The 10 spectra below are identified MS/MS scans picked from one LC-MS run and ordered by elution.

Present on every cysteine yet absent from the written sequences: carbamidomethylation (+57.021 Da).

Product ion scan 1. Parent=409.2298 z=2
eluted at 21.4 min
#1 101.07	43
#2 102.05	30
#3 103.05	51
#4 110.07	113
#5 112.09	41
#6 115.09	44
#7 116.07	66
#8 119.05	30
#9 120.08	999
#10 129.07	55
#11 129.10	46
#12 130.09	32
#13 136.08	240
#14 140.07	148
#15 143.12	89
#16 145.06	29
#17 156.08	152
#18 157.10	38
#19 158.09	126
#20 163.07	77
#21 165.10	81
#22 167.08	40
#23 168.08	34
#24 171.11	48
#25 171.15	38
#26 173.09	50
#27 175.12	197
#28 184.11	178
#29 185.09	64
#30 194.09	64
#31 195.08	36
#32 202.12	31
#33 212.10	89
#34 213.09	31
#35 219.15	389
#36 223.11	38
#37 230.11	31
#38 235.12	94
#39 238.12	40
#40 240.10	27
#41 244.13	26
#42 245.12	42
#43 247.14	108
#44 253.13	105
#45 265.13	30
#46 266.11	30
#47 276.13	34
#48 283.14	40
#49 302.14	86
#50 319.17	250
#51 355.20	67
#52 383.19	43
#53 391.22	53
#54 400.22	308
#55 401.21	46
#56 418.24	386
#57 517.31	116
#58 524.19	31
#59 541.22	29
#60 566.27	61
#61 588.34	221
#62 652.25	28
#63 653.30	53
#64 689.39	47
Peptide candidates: {"QTAVVGSR": "very high, 99%"}
Elemental formula: C33H60N12O12 | Calculated monoisotopic mass: 816.4454 Da | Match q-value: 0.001
Annotation: 101.07 a1 | 112.09 imm(R-NH3) | 158.09 y1-NH3 | 175.12 y1 | 202.12 a2 | 212.10 b2-H2O | 213.09 b2-NH3 | 230.11 b2 | 244.13 VGS internal | 245.12 y2-NH3 | 283.14 b3-H2O | 302.14 y3-NH3 | 319.17 y3 | 383.19 b4-NH3 | 401.21 y4-NH3 | 418.24 y4 | 517.31 y5 | 588.34 y6 | 689.39 y7

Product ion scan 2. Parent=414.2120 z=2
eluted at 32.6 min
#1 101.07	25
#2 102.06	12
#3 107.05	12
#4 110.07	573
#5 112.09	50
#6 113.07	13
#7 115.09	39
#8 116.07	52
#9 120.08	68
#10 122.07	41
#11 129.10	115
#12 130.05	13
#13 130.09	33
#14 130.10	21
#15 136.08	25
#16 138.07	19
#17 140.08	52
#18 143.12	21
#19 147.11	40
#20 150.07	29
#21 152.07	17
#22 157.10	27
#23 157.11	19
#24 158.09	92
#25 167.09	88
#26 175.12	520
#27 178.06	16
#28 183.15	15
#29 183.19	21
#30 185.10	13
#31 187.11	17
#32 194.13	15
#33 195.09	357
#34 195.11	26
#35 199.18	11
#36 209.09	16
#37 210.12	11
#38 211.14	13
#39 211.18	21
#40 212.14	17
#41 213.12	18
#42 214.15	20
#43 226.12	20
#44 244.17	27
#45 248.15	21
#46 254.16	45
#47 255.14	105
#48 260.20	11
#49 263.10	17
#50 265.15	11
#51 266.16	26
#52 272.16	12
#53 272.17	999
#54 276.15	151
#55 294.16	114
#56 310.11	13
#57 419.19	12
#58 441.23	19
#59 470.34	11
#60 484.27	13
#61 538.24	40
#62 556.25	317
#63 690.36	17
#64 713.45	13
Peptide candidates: {"HGVFDPR": "very high, 99%"}
Elemental formula: C37H54N12O10 | Calculated monoisotopic mass: 826.4086 Da | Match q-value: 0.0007
Annotation: 110.07 imm(H) | 112.09 imm(R-NH3) | 120.08 imm(F) | 129.10 GV-CO internal | 157.10 GV internal | 157.11 y1-H2O | 158.09 y1-NH3 | 167.09 a2 | 175.12 y1 | 195.09 b2 | 254.16 y2-H2O | 255.14 y2-NH3 | 263.10 FD internal | 266.16 a3 | 272.17 y2 | 276.15 b3-H2O | 294.16 b3 | 419.19 GVFD internal | 441.23 b4 | 538.24 b5-H2O | 556.25 b5 | 690.36 y6

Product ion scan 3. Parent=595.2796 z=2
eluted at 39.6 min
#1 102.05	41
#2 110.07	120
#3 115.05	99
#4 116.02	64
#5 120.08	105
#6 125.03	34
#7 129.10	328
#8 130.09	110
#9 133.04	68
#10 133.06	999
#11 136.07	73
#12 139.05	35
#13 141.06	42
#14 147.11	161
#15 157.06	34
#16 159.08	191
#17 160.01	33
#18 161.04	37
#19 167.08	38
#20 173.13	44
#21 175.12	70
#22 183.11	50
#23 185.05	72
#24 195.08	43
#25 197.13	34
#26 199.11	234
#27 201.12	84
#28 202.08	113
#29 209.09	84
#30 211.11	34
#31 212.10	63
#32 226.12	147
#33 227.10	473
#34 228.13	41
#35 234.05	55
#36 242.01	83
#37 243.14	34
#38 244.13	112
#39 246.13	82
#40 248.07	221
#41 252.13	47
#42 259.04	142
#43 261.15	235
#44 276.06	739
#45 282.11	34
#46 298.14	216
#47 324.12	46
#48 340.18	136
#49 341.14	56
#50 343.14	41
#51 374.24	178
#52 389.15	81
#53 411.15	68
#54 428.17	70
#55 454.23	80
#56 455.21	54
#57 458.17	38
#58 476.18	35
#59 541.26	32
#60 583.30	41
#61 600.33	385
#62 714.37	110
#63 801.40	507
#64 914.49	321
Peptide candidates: {"DCISNPELNK": "very high, 99%"}
Elemental formula: C48H80N14O19S | Calculated monoisotopic mass: 1188.5445 Da | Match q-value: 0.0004
Annotation: 102.05 imm(E) | 129.10 y1-H2O | 130.09 y1-NH3 | 133.04 imm(C(cam)) | 147.11 y1 | 243.14 y2-H2O | 244.13 y2-NH3 | 248.07 a2 | 261.15 y2 | 276.06 b2 | 340.18 PEL internal | 341.14 NPE internal | 374.24 y3 | 389.15 b3 | 428.17 SNPE internal | 454.23 NPEL internal | 458.17 b4-H2O | 476.18 b4 | 583.30 y5-NH3 | 600.33 y5 | 714.37 y6 | 801.40 y7 | 914.49 y8

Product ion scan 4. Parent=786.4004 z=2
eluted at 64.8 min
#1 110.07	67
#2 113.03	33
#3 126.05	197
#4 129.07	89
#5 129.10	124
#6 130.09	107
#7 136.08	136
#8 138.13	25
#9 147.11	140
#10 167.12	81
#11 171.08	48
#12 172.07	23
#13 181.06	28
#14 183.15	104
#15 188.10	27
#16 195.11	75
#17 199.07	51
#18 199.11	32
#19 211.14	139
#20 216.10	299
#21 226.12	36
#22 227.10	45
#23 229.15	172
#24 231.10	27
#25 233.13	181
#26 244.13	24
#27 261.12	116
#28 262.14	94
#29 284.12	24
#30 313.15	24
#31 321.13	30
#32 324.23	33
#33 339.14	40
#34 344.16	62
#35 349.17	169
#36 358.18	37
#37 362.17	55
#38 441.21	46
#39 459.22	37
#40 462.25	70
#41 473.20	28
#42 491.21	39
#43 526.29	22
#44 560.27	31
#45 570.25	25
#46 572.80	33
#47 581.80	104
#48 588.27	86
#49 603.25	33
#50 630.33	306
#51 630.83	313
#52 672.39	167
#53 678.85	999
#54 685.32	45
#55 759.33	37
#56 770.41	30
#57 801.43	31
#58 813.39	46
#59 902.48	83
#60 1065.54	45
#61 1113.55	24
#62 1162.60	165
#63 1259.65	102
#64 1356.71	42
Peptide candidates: {"TNPPPYTEPLLSDK": "very high, 99%"}
Elemental formula: C71H110N16O24 | Calculated monoisotopic mass: 1570.7879 Da | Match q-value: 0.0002
Annotation: 129.10 y1-H2O | 130.09 y1-NH3 | 136.08 imm(Y) | 147.11 y1 | 167.12 PP-CO internal | 183.15 PL-CO internal | 188.10 a2 | 195.11 PP internal | 199.07 b2-NH3 | 199.11 EP-CO internal | 211.14 PL internal | 216.10 b2 | 227.10 EP internal | 231.10 TE internal | 233.13 PY-CO internal | 244.13 y2-H2O | 261.12 PY internal | 262.14 y2 | 313.15 b3 | 324.23 PLL internal | 344.16 PYT-H2O internal | 349.17 y3 | 358.18 PPY internal | 362.17 PYT internal | 459.22 PPYT internal | 462.25 y4 | 491.21 PYTE internal | 526.29 PLLSD internal | 572.80 y10-H2O²⁺ | 581.80 y10²⁺ | 588.27 PPYTE internal | 630.33 y11²⁺ | 630.83 y11²⁺ isotope | 672.39 y6 | 678.85 y12²⁺ | 685.32 PPPYTE internal | 801.43 y7 | 902.48 y8 | 1065.54 y9 | 1162.60 y10 | 1259.65 y11 | 1356.71 y12

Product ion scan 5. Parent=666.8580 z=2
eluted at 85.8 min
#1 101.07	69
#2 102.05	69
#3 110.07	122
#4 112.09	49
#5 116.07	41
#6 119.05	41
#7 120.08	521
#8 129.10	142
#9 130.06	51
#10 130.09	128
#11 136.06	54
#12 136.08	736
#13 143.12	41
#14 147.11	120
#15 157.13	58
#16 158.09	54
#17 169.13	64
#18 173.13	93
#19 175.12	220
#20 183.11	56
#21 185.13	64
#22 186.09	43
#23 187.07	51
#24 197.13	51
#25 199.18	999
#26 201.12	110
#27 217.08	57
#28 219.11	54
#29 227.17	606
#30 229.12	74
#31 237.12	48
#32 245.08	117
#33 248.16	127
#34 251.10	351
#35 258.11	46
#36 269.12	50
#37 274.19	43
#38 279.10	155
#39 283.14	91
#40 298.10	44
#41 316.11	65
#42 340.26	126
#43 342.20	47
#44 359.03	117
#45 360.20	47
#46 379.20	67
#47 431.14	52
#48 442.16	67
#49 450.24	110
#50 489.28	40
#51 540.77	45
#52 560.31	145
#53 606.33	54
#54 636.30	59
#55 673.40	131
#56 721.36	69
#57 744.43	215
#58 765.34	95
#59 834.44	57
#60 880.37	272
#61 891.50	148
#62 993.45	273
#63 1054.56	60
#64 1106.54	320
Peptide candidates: {"LIILDEADAMTK": "very high, 99%"}
Elemental formula: C58H101N13O20S | Calculated monoisotopic mass: 1331.7007 Da | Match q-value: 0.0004
Annotation: 102.05 imm(E) | 129.10 y1-H2O | 130.09 y1-NH3 | 147.11 y1 | 199.18 a2 | 227.17 b2 | 248.16 y2 | 258.11 ADA internal | 298.10 DEA-H2O internal | 316.11 DEA internal | 340.26 b3 | 342.20 ILD internal | 379.20 y3 | 431.14 DEAD internal | 450.24 y4 | 636.30 y6 | 765.34 y7 | 880.37 y8 | 993.45 y9 | 1106.54 y10

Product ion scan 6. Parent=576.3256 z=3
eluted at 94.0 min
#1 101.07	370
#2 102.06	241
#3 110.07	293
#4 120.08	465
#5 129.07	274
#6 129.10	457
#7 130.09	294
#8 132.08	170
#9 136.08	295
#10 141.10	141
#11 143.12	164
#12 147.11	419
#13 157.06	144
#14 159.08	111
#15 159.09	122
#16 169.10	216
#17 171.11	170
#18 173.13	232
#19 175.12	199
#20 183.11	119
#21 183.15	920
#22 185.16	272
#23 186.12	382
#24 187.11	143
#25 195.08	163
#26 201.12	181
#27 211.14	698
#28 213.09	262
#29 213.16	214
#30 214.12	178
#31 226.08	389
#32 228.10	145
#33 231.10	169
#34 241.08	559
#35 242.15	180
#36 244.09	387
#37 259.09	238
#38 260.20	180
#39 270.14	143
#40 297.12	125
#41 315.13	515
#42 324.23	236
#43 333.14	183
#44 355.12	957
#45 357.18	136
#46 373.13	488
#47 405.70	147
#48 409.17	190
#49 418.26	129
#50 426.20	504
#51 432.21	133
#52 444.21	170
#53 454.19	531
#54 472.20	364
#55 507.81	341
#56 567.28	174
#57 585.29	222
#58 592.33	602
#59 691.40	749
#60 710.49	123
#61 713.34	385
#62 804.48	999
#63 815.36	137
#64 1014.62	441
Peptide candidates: {"EENVLQPLLVSSSAIK": "very high, 99%"}
Elemental formula: C76H131N19O26 | Calculated monoisotopic mass: 1725.9513 Da | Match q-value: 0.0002
Annotation: 101.07 imm(Q) | 102.06 a1 | 129.10 y1-H2O | 130.09 y1-NH3 | 147.11 y1 | 159.08 SA internal | 169.10 VS-H2O internal | 183.15 PL-CO internal | 185.16 VL-CO internal | 186.12 NV-CO internal | 187.11 VS internal | 201.12 y4-NH3²⁺ | 211.14 PL internal | 213.16 VL internal | 214.12 NV internal | 226.08 EN-H2O internal | 231.10 a2 | 241.08 b2-H2O | 242.15 LQ internal | 244.09 EN internal | 259.09 b2 | 260.20 y2 | 324.23 PLL internal | 333.14 SSSA internal | 355.12 b3-H2O | 373.13 b3 | 418.26 y4 | 444.21 a4 | 454.19 b4-H2O | 472.20 b4 | 507.81 y10²⁺ | 567.28 b5-H2O | 585.29 b5 | 592.33 y6 | 691.40 y7 | 713.34 b6 | 804.48 y8 | 1014.62 y10

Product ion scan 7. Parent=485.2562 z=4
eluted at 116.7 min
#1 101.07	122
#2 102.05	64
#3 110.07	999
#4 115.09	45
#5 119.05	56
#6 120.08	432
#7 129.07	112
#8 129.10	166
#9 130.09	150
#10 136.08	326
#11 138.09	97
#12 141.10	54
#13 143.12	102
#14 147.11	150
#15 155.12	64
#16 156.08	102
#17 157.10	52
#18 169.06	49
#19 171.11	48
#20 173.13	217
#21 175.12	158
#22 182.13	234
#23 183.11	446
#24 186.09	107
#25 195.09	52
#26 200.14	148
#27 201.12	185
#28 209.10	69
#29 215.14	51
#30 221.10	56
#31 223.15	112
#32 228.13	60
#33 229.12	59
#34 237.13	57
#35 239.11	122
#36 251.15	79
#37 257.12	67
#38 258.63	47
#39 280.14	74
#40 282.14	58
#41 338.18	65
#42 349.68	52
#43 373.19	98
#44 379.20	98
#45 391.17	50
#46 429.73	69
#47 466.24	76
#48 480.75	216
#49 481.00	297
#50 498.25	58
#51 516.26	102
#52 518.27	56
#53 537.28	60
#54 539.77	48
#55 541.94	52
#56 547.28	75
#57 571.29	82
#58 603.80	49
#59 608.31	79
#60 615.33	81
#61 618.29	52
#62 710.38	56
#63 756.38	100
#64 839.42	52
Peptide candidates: {"QVAGQAAHLYGQVVHTMK": "high, 90%"}
Elemental formula: C85H136N26O24S | Calculated monoisotopic mass: 1936.9942 Da | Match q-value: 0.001
Annotation: 101.07 a1 | 110.07 imm(H) | 129.07 AG internal | 129.10 y1-H2O | 130.09 y1-NH3 | 136.08 imm(Y) | 143.12 VA-CO internal | 147.11 y1 | 171.11 VA internal | 186.09 GQ internal | 200.14 a2 | 209.10 AH internal | 221.10 HT-H2O internal | 223.15 HL-CO internal | 228.13 b2 | 237.13 VH internal | 239.11 HT internal | 251.15 HL internal | 257.12 AGQ internal | 258.63 y4²⁺ | 280.14 AAH internal | 282.14 b3-NH3 | 338.18 b4-H2O | 373.19 b8-H2O²⁺ | 379.20 y3 | 429.73 b9-H2O²⁺ | 466.24 b5-H2O | 480.75 precursor-H2O⁴⁺ | 481.00 precursor-NH3⁴⁺ | 498.25 y4-H2O | 516.26 y4 | 537.28 b6-H2O | 539.77 b11-H2O²⁺ | 547.28 y15³⁺ | 603.80 b12-H2O²⁺ | 608.31 b7-H2O | 615.33 y5

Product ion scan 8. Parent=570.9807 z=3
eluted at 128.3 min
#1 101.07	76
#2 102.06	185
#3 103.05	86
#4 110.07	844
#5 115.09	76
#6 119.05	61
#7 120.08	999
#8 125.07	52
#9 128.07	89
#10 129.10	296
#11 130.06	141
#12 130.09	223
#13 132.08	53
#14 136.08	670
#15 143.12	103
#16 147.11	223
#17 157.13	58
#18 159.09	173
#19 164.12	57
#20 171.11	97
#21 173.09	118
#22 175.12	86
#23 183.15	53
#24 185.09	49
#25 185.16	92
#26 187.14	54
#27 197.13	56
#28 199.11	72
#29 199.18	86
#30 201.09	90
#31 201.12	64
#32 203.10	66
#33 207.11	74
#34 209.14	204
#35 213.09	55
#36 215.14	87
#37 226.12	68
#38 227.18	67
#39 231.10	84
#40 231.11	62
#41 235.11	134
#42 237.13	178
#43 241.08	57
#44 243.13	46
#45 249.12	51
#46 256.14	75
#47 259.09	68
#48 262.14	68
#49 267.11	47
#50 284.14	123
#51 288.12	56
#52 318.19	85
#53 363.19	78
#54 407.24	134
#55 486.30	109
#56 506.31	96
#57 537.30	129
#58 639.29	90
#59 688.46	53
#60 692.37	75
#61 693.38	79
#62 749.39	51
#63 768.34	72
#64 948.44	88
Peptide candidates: {"TPQFEHPWLLTTLK": "high, 90%"}
Elemental formula: C82H123N19O21 | Calculated monoisotopic mass: 1709.9141 Da | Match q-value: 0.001
Annotation: 101.07 imm(Q) | 102.06 imm(E) | 110.07 imm(H) | 120.08 imm(F) | 129.10 y1-H2O | 130.09 y1-NH3 | 147.11 y1 | 159.09 imm(W) | 171.11 a2 | 199.11 b2 | 486.30 y8²⁺ | 537.30 y13³⁺ | 639.29 PQFEH internal | 688.46 y6

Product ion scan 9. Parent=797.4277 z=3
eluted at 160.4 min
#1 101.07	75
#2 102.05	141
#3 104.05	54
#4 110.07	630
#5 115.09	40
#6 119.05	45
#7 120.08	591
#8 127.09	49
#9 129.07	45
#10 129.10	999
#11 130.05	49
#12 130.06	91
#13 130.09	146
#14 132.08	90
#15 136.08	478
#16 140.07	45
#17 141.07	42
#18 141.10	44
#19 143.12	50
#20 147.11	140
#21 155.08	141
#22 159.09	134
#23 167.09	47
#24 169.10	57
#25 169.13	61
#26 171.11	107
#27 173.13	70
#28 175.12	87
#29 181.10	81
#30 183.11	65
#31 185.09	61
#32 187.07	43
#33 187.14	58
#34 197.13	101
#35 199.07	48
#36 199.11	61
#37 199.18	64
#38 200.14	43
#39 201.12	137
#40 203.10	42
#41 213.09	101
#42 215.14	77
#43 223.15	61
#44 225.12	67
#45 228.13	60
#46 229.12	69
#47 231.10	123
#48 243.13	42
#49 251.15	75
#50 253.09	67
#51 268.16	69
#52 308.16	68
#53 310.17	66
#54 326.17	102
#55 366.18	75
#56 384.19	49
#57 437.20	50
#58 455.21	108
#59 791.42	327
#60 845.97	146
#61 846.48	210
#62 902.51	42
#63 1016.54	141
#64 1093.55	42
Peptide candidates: {"ETKPTANLESILDHLAFSLYK": "high, 90%"}
Elemental formula: C109H172N26O34 | Calculated monoisotopic mass: 2389.2529 Da | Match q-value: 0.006
Annotation: 102.05 a1 | 110.07 imm(H) | 120.08 imm(F) | 129.10 y1-H2O | 130.09 y1-NH3 | 136.08 imm(Y) | 147.11 y1 | 203.10 a2 | 213.09 b2-H2O | 231.10 b2 | 310.17 y2 | 366.18 LDH internal | 384.19 PTAN internal | 791.42 precursor-H2O³⁺ | 1016.54 y18²⁺ | 1093.55 y9

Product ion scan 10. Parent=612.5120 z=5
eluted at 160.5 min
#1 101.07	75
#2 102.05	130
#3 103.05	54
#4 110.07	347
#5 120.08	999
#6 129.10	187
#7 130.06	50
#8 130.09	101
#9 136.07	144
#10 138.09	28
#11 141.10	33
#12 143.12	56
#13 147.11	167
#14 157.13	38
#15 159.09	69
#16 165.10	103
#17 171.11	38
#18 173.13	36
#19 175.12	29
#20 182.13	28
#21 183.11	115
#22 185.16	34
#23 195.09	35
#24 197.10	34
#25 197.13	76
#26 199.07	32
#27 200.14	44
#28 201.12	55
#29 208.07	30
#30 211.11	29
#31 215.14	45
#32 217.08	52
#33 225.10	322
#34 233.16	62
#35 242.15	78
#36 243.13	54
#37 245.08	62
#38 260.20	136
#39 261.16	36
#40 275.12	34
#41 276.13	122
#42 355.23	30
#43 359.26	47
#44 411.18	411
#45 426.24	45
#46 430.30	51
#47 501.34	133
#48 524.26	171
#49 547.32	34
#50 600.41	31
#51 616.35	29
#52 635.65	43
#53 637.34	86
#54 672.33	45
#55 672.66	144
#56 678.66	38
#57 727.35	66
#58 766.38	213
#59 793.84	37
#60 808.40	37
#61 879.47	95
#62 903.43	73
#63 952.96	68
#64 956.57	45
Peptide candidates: {"SHWILELFQVDEESDHHGGELVAAVLK": "very high, 99%"}
Elemental formula: C138H208N36O43 | Calculated monoisotopic mass: 3057.5196 Da | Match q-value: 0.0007
Annotation: 101.07 imm(Q) | 102.05 imm(E) | 110.07 imm(H) | 120.08 imm(F) | 129.10 y1-H2O | 130.09 y1-NH3 | 143.12 VA-CO internal | 147.11 y1 | 159.09 imm(W) | 171.11 VA internal | 195.09 HG internal | 197.10 a2 | 199.07 ES-H2O internal | 215.14 LE-CO internal | 217.08 ES internal | 225.10 b2 | 233.16 LF-CO internal | 242.15 VAA internal | 243.13 LE internal | 245.08 DE internal | 260.20 y2 | 261.16 LF internal | 275.12 HH internal | 276.13 FQ internal | 355.23 LVAA internal | 359.26 y3 | 411.18 b3 | 430.30 y4 | 501.34 y5 | 524.26 b4 | 547.32 y11²⁺ | 600.41 y6 | 635.65 y18³⁺ | 637.34 b5 | 727.35 y20³⁺ | 766.38 b6 | 879.47 b7 | 903.43 y17²⁺ | 952.96 y18²⁺ | 956.57 y10

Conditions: Sampled organism(s): Brugia malayi. Recorded for this sample: material: microfilariae; time: microfilariae; treatment: PNGase F deglycosylation in 18O water; extract: total tryptic peptides (no enrichment). Peptides were generated by digestion with trypsin. Note that the data were acquired on Q Exactive with HCD fragmentation.